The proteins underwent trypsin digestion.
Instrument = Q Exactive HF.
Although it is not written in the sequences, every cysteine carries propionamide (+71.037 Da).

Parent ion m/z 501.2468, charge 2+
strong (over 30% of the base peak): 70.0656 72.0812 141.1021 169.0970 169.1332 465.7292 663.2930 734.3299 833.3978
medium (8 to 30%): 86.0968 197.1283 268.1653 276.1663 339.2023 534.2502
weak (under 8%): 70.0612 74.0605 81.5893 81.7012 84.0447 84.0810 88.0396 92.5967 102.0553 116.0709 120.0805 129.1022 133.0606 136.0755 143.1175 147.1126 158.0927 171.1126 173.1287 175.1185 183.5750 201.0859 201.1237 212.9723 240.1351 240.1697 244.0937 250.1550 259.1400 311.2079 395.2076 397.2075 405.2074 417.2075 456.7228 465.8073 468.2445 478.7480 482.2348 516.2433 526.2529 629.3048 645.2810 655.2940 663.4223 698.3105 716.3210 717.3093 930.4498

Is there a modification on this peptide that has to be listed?
Negative.

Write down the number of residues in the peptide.
9 residues long.

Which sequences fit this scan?
1. APVAEEETR (almost certain)

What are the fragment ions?
734.3299 → y(6)
169.0970 → b(2)
465.7292 → y(8)^2
70.0656 → immonium P
141.1021 → a(2)
169.1332 → int(PV-CO)
833.3978 → y(7)
72.0812 → immonium V
663.2930 → y(5)
197.1283 → int(PV)
268.1653 → b(3)
276.1663 → y(2)
534.2502 → y(4)
339.2023 → b(4)
175.1185 → y(1)
405.2074 → y(3)
171.1126 → int(VA)
311.2079 → a(4)
930.4498 → y(8)
240.1697 → a(3)
143.1175 → int(VA-CO)
250.1550 → b(3)-H2O
397.2075 → int(PVAE)
645.2810 → y(5)-H2O
716.3210 → y(6)-H2O
468.2445 → b(5)
655.2940 → int(PVAEEE)
102.0553 → immonium E
259.1400 → y(2)-NH3
74.0605 → immonium T
717.3093 → y(6)-NH3
201.0859 → int(AE)
526.2529 → int(PVAEE)
456.7228 → y(8)-H2O^2
417.2075 → y(7)^2
84.0447 → immonium E-H2O
158.0927 → y(1)-NH3
516.2433 → y(4)-H2O

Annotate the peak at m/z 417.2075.
Ion y(7)^2 is the peak at m/z 417.2075: the last 7 residues (VAEEETR), charge 2+.

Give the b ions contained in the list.
b2, b3, b4 and b5.

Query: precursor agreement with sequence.
The m/z should be 501.2485 in theory, so the error is -3.5 ppm.

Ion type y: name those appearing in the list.
y1, y2, y3, y4, y5, y6, y7 and y8.